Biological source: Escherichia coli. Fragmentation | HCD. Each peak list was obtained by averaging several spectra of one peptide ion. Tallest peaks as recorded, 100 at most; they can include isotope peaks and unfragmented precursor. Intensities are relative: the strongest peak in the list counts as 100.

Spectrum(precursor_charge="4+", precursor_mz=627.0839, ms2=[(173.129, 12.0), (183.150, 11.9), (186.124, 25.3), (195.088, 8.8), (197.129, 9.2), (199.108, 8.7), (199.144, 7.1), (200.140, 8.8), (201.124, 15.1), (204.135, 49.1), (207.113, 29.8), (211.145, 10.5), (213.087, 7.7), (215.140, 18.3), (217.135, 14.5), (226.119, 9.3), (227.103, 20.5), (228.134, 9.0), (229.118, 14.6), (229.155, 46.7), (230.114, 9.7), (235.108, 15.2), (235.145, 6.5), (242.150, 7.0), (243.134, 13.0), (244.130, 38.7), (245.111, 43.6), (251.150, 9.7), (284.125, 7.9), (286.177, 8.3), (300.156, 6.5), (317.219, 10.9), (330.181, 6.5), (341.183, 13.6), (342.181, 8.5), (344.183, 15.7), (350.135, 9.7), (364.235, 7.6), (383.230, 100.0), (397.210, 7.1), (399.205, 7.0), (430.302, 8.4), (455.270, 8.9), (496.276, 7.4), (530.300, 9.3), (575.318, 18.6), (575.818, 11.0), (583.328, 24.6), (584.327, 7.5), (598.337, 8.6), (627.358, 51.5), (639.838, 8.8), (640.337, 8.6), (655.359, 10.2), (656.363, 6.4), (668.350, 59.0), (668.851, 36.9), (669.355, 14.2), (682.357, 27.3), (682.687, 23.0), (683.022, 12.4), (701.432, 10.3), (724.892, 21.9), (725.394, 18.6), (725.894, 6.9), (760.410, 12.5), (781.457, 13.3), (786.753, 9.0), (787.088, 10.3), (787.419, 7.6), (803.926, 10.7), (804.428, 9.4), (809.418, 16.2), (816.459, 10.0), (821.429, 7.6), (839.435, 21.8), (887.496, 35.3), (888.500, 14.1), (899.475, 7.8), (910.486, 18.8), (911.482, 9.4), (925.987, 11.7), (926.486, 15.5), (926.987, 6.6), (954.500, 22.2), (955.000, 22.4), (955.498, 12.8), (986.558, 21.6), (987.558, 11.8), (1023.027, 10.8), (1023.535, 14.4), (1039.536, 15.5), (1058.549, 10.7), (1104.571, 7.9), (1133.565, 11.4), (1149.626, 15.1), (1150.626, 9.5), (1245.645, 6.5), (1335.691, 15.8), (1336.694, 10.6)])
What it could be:
1. FSIIHGPFSALGEYVADRDLIGK (almost certain)
Calculated mass: 2504.3064 Da; Intensity explained: 55%; Cleavages seen: 17 of 22; Stretches of unproven order: P7-F8, S9-A10, R18-D19, G22-K23
Annotated peaks:
668.350 y12++
627.358 a6+
204.135 y2+
668.851 y12++ M+1
887.496 y8+
207.113 a2+
682.357 y19+++
186.124 y2-H2O+
682.687 y19+++ M+1
955.000 y18++ M+1
954.500 y18++
724.892 y13++
986.558 y9+
575.318 y10++
725.394 y13++ M+1
1335.691 y12+
926.486 y17++ M+1
1039.536 b10-H2O+
235.108 b2+
1149.626 y10+
1023.535 y19++ M+1
669.355 y12++ M+2
888.500 y8+ M+1
955.498 y18++ M+2
683.022 y19+++ M+2
987.558 y9+ M+1
925.987 y17++
575.818 y10++ M+1
317.219 y3+
1023.027 y19++
803.926 y15++
1336.694 y12+ M+1
701.432 y6+
787.088 y22+++ M+1
655.359 b6+
816.459 y7+
350.135 internal GEY
1150.626 y10+ M+1
804.428 y15++ M+1
786.753 y22+++
639.838 y11++
598.337 b5+
640.337 y11++ M+1
430.302 y4+
899.475 b8+
787.419 y22+++ M+2
364.235 internal IIH
242.150 internal ALG
725.894 y13++ M+2
926.987 y17++ M+2
330.181 b3-H2O+
300.156 internal LGE
656.363 b6+ M+1